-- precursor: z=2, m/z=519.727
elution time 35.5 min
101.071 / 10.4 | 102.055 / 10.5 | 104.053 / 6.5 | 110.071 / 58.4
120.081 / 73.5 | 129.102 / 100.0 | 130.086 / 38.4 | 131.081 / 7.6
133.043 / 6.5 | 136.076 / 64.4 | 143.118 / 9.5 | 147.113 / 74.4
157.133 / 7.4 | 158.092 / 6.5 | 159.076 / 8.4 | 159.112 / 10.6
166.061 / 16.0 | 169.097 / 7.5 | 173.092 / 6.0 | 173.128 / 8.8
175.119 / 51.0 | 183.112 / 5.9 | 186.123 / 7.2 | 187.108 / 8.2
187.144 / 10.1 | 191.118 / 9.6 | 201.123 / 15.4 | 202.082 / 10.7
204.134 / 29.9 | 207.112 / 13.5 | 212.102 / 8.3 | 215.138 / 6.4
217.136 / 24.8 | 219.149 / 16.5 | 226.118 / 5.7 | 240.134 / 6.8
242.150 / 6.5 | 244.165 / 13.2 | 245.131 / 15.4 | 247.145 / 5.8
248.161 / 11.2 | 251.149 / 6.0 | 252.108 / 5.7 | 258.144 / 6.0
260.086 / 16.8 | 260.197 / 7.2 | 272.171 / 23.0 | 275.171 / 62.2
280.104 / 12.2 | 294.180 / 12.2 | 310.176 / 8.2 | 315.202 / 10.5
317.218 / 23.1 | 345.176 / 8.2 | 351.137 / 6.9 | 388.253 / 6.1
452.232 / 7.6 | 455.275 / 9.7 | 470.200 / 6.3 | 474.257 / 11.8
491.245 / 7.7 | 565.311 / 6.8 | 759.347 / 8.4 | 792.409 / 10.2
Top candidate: (fo)-HNAAFC(cam)YK 90%
Chemical formula: C46H63N13O13S
Backbone bonds with an ion: 5 of 7
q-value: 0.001
From protein: Sorbitol dehydrogenase (SORD, Q00796)
Residues: 135-142
Neutral mass: 1037.439 Da
Identified fragments: 110.071 -> Imm-H; 120.081 -> Imm-F; 129.102 -> y1-H2O; 130.086 -> y1-NH3; 133.043 -> Imm-C(cam); 136.076 -> Imm-Y; 147.113 -> y1; 166.061 -> b1; 252.108 -> a2; 280.104 -> b2; 310.176 -> y2; 351.137 -> b3; 759.347 -> y6

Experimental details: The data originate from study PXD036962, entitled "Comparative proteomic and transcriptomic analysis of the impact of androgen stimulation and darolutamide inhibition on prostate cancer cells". The sample was prepared from Homo sapiens. Conditions of this sample: strain: VCaP; material: prostate cancer cell line. The peptides result from digestion with trypsin. Instrument: Q Exactive Plus, HCD.